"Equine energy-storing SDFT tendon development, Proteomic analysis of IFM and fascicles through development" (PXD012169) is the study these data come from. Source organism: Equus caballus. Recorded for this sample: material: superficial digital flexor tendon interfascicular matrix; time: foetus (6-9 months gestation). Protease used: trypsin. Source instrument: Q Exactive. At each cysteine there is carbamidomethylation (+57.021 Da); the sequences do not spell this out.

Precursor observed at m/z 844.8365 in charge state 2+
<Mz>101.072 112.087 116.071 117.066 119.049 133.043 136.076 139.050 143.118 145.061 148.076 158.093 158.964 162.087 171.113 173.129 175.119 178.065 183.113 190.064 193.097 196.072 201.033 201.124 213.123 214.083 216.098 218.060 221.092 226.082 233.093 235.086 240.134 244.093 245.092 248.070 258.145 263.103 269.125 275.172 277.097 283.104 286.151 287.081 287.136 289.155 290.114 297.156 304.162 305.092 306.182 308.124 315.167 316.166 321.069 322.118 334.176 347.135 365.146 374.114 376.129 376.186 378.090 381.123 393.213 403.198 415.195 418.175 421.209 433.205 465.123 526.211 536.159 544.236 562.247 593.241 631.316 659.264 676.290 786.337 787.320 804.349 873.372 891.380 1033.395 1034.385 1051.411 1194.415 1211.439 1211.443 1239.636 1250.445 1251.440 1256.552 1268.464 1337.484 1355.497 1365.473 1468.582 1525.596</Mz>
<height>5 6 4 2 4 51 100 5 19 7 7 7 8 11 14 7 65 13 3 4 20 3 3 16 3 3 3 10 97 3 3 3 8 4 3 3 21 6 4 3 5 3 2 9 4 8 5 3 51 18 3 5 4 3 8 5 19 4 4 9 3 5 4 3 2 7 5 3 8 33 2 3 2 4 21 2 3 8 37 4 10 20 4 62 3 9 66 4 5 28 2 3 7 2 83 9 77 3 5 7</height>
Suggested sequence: YGLSGCCSQNEEER (99%)
Bond coverage: 13 of 13 | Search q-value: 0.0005 | From protein: Alpha-fetoprotein (AFP, P49066) | Residues: 108-121 | Residues the ladder does not order: none
Assignments: {"101.072": "imm Q", "112.087": "imm R-NH3", "117.066": "internal-SG-CO", "133.043": "imm C(cam)", "136.076": "imm Y", "143.118": "internal-GL-CO", "145.061": "internal-SG", "158.093": "y1-NH3", "171.113": "internal-GL", "173.129": "internal-LS-CO", "175.119": "y1", "183.113": "internal-LS-H2O", "190.064": "internal-GC-CO", "193.097": "a2", "201.124": "internal-LS", "216.098": "internal-SQ", "218.060": "internal-GC", "221.092": "b2", "226.082": "internal-NE-H2O", "240.134": "internal-GLS-H2O", "244.093": "internal-NE", "248.070": "internal-CS", "258.145": "internal-GLS", "286.151": "y2-H2O", "287.081": "internal-SGC-H2O", "287.136": "y2-NH3", "304.162": "y2", "305.092": "internal-SGC", "306.182": "a3", "315.167": "internal-GLSG", "316.166": "b3-H2O", "321.069": "internal-CC", "334.176": "b3", "376.129": "internal-CSQ", "378.090": "internal-GCC", "393.213": "a4", "403.198": "b4-H2O", "415.195": "y3-H2O", "418.175": "internal-LSGC", "421.209": "b4", "433.205": "y3", "465.123": "internal-SGCC", "526.211": "y8++", "536.159": "internal-CCSQ", "544.236": "y4-H2O", "562.247": "y4", "659.264": "y5-NH3", "676.290": "y5", "786.337": "y6-H2O", "787.320": "y6-NH3", "804.349": "y6", "873.372": "y7-H2O", "891.380": "y7", "1033.395": "y8-H2O", "1034.385": "y8-NH3", "1051.411": "y8", "1194.415": "y9-NH3", "1211.443": "y9", "1250.445": "y10-H2O", "1251.440": "y10-NH3", "1268.464": "y10", "1337.484": "y11-H2O", "1355.497": "y11", "1468.582": "y12", "1525.596": "y13"}